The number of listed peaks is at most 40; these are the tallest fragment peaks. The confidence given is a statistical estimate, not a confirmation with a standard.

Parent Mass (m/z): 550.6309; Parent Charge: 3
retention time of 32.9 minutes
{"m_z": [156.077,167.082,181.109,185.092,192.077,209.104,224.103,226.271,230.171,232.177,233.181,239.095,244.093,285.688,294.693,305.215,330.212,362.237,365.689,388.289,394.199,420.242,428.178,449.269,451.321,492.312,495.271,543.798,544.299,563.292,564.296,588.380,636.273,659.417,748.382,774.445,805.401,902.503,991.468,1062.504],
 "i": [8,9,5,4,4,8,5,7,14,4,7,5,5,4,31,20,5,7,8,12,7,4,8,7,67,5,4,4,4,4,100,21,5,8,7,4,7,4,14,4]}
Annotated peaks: 451.32 [y1 +K(tmtpro)], 588.38 [y2 +H], 294.69 [y2²⁺], 659.42 [y3 +A], 330.21 [y3²⁺], 774.45 [y4 +D], 902.50 [y6 +GA], 495.27 [y7²⁺ +S], 543.80 [y8²⁺ +P], 362.24 [b1 +(tmtpro)-G], 449.27 [b2 +S], 564.30 [b3 +D], 748.38 [b5 +PS], 805.40 [b6 +G], 991.47 [b8 +AD], 1062.50 [b9 +A], 167.08 [internal PS-H2O], 181.11 [internal AH-CO], 185.09 [internal PS], 209.10 [internal AH], 244.09 [internal GAD], 428.18 [internal PSGAD], 305.22 [whole tag], 544.30 [y8²⁺ isotope]
Match: (tmtpro)-GSDPSGADAHK(tmtpro)
Conf.: very high
Modifications: a TMTpro tag on the N-terminus and a TMTpro tag on K11 | Elemental formula: C57[13C]14H114N16[15N]4O24 | Calculated monoisotopic mass: 1648.8666 Da | Precursor mass error: +2.6 ppm | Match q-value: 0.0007 | Protein's organism: Rattus norvegicus | Measured neutral mass: 1648.871 Da

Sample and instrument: The biological source of the sample is Rattus norvegicus. Sample details: material: whole brain. Digestion: trypsin. MS instrument: Orbitrap Fusion | fragmentation: HCD.